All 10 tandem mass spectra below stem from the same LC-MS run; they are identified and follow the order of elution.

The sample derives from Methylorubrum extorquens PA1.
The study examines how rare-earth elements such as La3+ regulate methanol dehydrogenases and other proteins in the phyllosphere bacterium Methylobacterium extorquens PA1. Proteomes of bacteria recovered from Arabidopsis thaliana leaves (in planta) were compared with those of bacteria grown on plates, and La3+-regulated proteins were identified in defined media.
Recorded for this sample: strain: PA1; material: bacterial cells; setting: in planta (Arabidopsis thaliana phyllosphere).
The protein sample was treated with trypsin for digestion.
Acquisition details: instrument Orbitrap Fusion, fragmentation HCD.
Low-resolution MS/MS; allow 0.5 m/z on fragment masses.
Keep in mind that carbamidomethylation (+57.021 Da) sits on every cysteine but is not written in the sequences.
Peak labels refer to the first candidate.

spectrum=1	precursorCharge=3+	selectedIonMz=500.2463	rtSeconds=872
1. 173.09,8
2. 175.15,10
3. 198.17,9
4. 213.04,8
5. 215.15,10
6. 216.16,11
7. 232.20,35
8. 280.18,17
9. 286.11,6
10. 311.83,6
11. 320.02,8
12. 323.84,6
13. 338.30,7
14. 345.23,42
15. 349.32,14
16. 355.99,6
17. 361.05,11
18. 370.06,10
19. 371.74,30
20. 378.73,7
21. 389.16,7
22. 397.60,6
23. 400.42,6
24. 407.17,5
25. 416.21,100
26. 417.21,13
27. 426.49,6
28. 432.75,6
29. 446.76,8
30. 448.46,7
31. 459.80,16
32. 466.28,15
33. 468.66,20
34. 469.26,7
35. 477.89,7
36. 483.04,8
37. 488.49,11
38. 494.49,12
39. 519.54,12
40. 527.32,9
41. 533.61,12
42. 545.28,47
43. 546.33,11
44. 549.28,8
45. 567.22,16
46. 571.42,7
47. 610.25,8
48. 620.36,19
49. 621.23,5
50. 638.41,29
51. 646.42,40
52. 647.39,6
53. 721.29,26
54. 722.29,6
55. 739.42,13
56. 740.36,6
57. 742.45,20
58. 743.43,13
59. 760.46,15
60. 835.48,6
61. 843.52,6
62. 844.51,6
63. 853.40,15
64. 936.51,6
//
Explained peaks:
  175.15 y1 +R
  232.20 y2 +G
  345.23 y3 +L
  416.21 y4 +A
  545.28 y5 +E
  646.42 y6 +T
  323.84 y6²⁺
  760.46 y7 +N
  280.18 b3 +AAH
  466.28 b5 +GE
  567.22 b6 +T
  638.41 b7 +A
  320.02 b7²⁺
  739.42 b8 +T
  853.40 b9 +N
  477.89 b10²⁺ +T
  215.15 y2-NH3
  527.32 y5-H2O
  742.45 y7-H2O
  371.74 y7-H2O²⁺
  843.52 y8-H2O
  549.28 b6-H2O
  620.36 b7-H2O
  835.48 b9-H2O
  936.51 b10-H2O
  494.49 p-H2O³⁺
  417.21 y4 isotope
  546.33 y5 isotope
  621.23 b7-H2O isotope
  647.39 y6 isotope
  740.36 b8 isotope
Candidate sequences: {"AAHGETATNTEALGR": 0.99}
Modified residues: none
Molecular formula: C60H99N21O24
Theoretical neutral mass: 1497.7172 Da
Bonds covered: 11 of 14

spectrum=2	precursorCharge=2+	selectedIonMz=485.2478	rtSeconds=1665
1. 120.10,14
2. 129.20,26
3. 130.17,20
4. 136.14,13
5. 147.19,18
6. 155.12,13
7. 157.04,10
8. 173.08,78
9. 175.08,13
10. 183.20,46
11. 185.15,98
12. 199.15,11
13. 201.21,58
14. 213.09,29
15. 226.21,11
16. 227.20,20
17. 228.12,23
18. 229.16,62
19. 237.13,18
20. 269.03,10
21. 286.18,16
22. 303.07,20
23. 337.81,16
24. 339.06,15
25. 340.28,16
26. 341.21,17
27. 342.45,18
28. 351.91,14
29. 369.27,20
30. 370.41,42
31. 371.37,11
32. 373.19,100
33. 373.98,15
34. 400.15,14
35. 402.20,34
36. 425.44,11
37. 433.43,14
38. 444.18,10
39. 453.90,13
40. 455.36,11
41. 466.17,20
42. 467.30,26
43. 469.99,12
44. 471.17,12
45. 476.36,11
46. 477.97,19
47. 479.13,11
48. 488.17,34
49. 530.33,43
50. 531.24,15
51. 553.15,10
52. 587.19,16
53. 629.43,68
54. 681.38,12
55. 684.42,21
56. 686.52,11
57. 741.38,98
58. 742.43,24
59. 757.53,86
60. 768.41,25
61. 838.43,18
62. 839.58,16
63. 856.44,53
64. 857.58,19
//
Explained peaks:
  147.19 y1 +K
  373.19 y3 +PE
  488.17 y4 +D
  587.19 y5 +V
  684.42 y6 +P
  741.38 y7 +G
  856.44 y8 +D
  229.16 b2 +ID
  286.18 b3 +G
  838.43 y8-H2O
  201.21 a2
  476.36 p-H2O²⁺
  742.43 y7 isotope
  857.58 y8 isotope
Candidate sequences: {"IDGPVDPEK": 0.99}
Modified residues: none
Molecular formula: C42H68N10O16
Theoretical neutral mass: 968.4815 Da
Bonds covered: 7 of 8

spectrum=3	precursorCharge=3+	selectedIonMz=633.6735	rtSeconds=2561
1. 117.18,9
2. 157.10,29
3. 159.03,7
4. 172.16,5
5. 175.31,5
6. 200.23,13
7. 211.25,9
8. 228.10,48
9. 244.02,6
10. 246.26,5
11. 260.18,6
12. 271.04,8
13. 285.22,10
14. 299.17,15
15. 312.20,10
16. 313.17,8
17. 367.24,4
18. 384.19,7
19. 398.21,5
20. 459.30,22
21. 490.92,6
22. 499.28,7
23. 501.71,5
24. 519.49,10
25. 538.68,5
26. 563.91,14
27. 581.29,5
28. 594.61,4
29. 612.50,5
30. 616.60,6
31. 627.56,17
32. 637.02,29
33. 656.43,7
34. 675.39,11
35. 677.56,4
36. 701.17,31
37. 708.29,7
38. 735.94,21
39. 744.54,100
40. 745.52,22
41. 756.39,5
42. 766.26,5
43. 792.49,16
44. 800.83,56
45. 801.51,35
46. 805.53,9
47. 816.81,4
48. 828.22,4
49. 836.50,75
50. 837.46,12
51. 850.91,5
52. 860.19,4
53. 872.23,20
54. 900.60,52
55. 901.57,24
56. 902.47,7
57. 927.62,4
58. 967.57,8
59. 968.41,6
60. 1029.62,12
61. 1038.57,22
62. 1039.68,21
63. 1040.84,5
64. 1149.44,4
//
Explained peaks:
  459.30 y4
  637.02 y12²⁺
  701.17 y13²⁺ +Q
  744.54 y14²⁺ +S
  800.83 y15²⁺ +L
  836.50 y16²⁺ +A
  872.23 y17²⁺ +A
  900.60 y18²⁺ +G
  157.10 b2 +VG
  228.10 b3 +A
  299.17 b4 +A
  499.28 b6 +LS
  285.22 y2-H2O
  200.23 a3
Candidate sequences: {"VGAALSQGSIRVEGDVGQR": 0.99}
Modified residues: none
Molecular formula: C78H135N27O28
Theoretical neutral mass: 1897.9970 Da
Bonds covered: 8 of 18
Species: Methylorubrum extorquens

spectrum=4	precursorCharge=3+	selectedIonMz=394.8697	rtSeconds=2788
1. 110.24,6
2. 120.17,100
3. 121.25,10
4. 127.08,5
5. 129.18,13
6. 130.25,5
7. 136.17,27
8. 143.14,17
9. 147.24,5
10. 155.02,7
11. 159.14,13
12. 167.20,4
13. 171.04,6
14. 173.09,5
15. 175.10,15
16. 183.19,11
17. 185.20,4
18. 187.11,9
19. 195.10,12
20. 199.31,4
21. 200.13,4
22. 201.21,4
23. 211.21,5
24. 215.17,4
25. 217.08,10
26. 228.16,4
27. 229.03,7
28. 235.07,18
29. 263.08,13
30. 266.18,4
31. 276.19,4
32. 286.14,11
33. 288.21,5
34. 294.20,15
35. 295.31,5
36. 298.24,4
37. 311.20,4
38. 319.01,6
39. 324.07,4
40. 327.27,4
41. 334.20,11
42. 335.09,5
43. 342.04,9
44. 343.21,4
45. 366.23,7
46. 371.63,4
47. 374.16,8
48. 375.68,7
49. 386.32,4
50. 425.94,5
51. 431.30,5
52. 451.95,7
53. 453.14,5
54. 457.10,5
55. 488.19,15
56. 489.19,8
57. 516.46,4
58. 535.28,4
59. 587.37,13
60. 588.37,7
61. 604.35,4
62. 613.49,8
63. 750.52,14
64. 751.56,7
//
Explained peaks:
  294.20 y2 +FK
  431.30 y3 +H
  488.19 y4 +G
  587.37 y5 +V
  750.52 y6 +Y
  375.68 y6²⁺
  263.08 b2 +FD
  334.20 b3 +A
  217.08 b4²⁺ +V
  129.18 y1-H2O
  276.19 y2-H2O
  235.07 a2
  120.17 immonium F
  136.17 immonium Y
  751.56 y6 isotope
Candidate sequences: {"FDAVYVGHFK": 0.99}
Modified residues: none
Molecular formula: C58H79N13O14
Theoretical neutral mass: 1181.5869 Da
Bonds covered: 7 of 9

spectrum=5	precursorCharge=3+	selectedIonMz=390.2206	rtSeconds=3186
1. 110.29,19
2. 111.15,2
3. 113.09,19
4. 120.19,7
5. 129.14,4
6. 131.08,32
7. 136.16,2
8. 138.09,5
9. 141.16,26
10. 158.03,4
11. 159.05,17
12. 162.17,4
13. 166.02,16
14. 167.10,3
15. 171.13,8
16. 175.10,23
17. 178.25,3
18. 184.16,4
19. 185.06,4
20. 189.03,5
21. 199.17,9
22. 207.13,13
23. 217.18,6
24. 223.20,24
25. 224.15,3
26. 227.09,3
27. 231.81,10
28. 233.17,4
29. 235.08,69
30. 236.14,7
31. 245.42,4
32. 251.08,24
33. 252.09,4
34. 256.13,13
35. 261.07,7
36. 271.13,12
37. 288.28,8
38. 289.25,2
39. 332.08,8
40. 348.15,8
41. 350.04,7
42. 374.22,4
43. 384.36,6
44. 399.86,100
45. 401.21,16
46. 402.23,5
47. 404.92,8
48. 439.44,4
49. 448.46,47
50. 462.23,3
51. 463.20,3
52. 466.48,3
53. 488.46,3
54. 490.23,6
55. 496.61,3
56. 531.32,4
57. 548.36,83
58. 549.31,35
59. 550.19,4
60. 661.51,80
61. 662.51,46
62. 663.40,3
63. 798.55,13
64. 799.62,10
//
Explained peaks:
  175.10 y1 +R
  288.28 y2 +I
  401.21 y3 +L
  548.36 y4 +F
  661.51 y5 +I
  798.55 y6 +H
  399.86 y6²⁺
  448.46 y7²⁺ +P
  159.05 b2 +GT
  271.13 y2-NH3
  531.32 y4-NH3
  256.13 b3-H2O
  490.23 b5-H2O
  131.08 a2
  120.19 immonium F
  402.23 y3 isotope
  549.31 y4 isotope
Candidate sequences: {"GTDPHIFLIR": 0.99}
Modified residues: none
Molecular formula: C54H85N15O14
Theoretical neutral mass: 1167.6400 Da
Bonds covered: 8 of 9

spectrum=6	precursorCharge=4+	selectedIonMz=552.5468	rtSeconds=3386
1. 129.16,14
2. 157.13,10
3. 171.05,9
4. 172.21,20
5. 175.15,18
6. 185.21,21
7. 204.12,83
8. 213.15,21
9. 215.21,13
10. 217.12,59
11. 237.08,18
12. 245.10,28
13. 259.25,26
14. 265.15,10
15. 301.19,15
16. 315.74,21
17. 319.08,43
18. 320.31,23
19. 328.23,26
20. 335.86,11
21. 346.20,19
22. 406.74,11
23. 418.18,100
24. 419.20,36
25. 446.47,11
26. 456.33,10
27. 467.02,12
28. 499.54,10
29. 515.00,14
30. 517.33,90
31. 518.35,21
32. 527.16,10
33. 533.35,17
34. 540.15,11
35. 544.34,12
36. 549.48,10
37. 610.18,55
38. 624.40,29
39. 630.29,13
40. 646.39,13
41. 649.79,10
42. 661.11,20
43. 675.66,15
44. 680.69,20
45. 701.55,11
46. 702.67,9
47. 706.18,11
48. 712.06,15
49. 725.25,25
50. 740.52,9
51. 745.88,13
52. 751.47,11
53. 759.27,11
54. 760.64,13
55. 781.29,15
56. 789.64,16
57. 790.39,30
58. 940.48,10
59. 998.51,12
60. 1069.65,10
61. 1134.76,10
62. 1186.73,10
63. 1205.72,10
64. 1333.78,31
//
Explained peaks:
  204.12 y2 +GK
  319.08 y3 +D
  418.18 y4 +V
  517.33 y5 +V
  259.25 y5²⁺
  630.29 y6 +I
  315.74 y6²⁺
  759.27 y7 +E
  245.10 b2 +ML
  346.20 b3 +T
  789.64 b14²⁺
  328.23 b3-H2O
  217.12 a2
  419.20 y4 isotope
  518.35 y5 isotope
Candidate sequences: {"MLTYEKKPDSAIAEIVVDGK": 0.90}
Modified residues: none
Molecular formula: C98H163N23O32S
Theoretical neutral mass: 2206.1555 Da
Bonds covered: 8 of 19

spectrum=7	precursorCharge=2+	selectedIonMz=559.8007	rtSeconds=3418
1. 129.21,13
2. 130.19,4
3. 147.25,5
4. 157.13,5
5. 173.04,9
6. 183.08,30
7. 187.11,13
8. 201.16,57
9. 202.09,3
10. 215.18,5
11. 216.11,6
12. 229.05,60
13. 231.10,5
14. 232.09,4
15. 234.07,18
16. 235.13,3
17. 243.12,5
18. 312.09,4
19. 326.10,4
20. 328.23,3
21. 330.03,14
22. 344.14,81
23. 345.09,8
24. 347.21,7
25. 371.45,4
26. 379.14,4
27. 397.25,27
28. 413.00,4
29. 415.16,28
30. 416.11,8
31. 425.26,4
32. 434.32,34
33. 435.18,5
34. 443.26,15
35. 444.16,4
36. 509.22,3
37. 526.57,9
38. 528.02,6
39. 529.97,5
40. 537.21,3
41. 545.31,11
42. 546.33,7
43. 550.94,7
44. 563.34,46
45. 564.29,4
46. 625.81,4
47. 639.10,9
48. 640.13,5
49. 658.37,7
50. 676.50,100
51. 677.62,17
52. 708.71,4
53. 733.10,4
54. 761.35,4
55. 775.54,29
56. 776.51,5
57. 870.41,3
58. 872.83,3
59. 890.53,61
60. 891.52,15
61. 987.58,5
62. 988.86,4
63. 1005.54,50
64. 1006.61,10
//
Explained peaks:
  147.25 y1 +K
  234.07 y2 +S
  347.21 y3 +L
  434.32 y4 +S
  563.34 y5 +E
  676.50 y6 +I
  775.54 y7 +V
  890.53 y8 +D
  1005.54 y9 +D
  229.05 b2 +ID
  344.14 b3 +D
  443.26 b4 +V
  129.21 y1-H2O
  216.11 y2-H2O
  545.31 y5-H2O
  658.37 y6-H2O
  987.58 y9-H2O
  326.10 b3-H2O
  425.26 b4-H2O
  201.16 a2
  415.16 a4
  550.94 p-H2O²⁺
  435.18 y4 isotope
  444.16 b4 isotope
  564.29 y5 isotope
  677.62 y6 isotope
  776.51 y7 isotope
  891.52 y8 isotope
  1006.61 y9 isotope
Candidate sequences: {"IDDVIESLSK": 0.99}
Modified residues: none
Molecular formula: C48H83N11O19
Theoretical neutral mass: 1117.5867 Da
Bonds covered: 9 of 9

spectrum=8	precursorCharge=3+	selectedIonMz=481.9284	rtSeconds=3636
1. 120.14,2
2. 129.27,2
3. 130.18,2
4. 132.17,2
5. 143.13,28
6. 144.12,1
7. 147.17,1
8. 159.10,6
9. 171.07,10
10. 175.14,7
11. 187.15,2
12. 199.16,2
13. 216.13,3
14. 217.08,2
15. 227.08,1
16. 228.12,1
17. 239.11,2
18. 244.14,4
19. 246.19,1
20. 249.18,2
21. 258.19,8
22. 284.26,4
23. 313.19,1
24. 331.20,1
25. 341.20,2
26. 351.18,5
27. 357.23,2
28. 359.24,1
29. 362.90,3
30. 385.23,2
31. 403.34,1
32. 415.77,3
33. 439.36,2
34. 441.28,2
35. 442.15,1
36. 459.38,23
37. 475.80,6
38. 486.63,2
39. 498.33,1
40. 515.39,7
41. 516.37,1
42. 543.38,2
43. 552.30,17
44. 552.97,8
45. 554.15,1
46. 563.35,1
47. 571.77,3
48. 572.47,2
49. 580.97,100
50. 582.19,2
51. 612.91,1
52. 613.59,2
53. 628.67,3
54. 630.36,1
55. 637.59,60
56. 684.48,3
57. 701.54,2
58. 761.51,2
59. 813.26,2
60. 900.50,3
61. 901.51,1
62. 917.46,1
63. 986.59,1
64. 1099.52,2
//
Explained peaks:
  175.14 y1 +R
  515.39 y4 +LAR
  258.19 y4²⁺
  351.18 y6²⁺ +AD
  415.77 y7²⁺ +E
  459.38 y8²⁺ +S
  552.30 y9²⁺ +W
  580.97 y10²⁺ +G
  637.59 y11²⁺ +L
  171.07 b2 +GL
  284.26 b3 +L
  341.20 b4 +G
  684.48 y6-NH3
  900.50 y8-NH3
  543.38 y9-H2O²⁺
  571.77 y10-H2O²⁺
  143.13 a2
  159.10 immonium W
  516.37 y4 isotope
  901.51 y8-NH3 isotope
Candidate sequences: {"GLLGWSEADLARR": 0.99}
Modified residues: none
Molecular formula: C63H102N20O19
Theoretical neutral mass: 1442.7630 Da
Bonds covered: 8 of 12

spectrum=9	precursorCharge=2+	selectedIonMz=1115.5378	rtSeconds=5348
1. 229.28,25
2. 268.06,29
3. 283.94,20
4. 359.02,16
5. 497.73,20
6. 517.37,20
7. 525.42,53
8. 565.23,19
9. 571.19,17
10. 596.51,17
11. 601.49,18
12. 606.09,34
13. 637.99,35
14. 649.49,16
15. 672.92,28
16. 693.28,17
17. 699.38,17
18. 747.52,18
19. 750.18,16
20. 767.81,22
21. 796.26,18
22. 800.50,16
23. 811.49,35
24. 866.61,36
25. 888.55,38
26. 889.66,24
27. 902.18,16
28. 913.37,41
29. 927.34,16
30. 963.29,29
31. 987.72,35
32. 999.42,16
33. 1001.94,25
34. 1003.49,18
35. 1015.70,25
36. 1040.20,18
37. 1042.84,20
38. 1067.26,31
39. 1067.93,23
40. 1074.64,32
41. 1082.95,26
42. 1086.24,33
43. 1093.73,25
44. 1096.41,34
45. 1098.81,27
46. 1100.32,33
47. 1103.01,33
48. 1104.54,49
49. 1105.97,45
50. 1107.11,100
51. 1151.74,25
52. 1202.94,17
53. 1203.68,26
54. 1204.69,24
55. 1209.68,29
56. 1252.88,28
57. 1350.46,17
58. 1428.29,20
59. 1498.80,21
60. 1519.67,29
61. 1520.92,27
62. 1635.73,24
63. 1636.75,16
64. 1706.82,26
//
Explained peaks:
  888.55 y8
  1003.49 y9 +D
  1074.64 y10 +A
  1519.67 y14
  283.94 b3 +APD
  525.42 b5 +LQ
  596.51 b6 +A
  693.28 b7-H2O
  750.18 b8-H2O
  1209.68 b12-H2O
  889.66 y8 isotope
Candidate sequences: {"APDLQADGEMQADSALSELIR": 0.90}
Modified residues: none
Molecular formula: C92H152N26O36S
Theoretical neutral mass: 2229.0583 Da
Bonds covered: 7 of 20

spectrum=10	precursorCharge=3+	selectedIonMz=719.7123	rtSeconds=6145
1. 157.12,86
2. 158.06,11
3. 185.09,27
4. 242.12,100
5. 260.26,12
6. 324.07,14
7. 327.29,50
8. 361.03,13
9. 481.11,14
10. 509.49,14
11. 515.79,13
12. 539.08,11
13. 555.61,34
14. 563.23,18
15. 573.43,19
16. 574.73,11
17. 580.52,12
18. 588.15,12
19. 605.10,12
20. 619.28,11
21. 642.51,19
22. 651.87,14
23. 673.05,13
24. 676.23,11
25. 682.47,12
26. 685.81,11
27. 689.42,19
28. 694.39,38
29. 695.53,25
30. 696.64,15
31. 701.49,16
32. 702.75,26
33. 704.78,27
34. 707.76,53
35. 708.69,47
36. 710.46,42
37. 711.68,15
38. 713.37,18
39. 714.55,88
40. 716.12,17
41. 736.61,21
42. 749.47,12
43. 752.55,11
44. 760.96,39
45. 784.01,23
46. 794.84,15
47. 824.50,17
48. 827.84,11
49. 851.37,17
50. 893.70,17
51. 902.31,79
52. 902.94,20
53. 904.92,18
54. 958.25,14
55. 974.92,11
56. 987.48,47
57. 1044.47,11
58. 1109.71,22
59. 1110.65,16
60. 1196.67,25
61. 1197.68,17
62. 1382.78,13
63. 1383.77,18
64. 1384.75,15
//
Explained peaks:
  260.26 y2 +LK
  573.43 y5 +AEL
  736.61 y6 +Y
  1109.71 y9 +PEF
  555.61 y9²⁺
  1196.67 y10 +S
  1382.78 y11 +W
  902.31 y14²⁺ +PWH
  987.48 y16²⁺ +GL
  185.09 b2 +AL
  242.12 b3 +G
  515.79 b9-H2O²⁺
  784.01 b13-H2O²⁺
  157.12 a2
  327.29 a4
  1110.65 y9 isotope
  1197.68 y10 isotope
Candidate sequences: {"ALGLPWHWSPEFYAELLK": 0.99}
Modified residues: none
Molecular formula: C107H149N23O25
Theoretical neutral mass: 2156.1095 Da
Bonds covered: 9 of 17